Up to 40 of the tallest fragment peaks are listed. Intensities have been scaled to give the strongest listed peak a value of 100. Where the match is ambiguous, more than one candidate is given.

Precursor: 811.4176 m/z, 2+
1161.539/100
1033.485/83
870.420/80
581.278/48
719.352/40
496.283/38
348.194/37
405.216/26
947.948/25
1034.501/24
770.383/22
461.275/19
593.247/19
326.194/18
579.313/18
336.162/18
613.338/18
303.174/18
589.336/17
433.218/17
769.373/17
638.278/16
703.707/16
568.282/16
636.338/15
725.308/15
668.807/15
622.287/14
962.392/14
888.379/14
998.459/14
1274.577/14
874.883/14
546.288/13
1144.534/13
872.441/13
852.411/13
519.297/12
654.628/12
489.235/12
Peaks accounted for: 496.28 = y4, 769.37 = y7, 870.42 = y8, 1033.49 = y9, 1161.54 = y10, 581.28 = y10^2+, 719.35 = y12^2+, 348.19 = b3, 461.28 = b4, 589.34 = b5, 579.31 = y5-H2O, 636.34 = y6-H2O, 852.41 = y8-H2O, 1144.53 = y10-NH3, 405.22 = YLQ internal
Leading candidate: ALYLQYTDGTFTTK (confidence 0.99)
Calculated mass: 1620.8035 Da
Mass error: +10.5 ppm
Backbone bonds with an ion: 7 of 13
Stretches of unproven order: A1-L2, D8-T10, F11-K14

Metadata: The sample was digested using trypsin.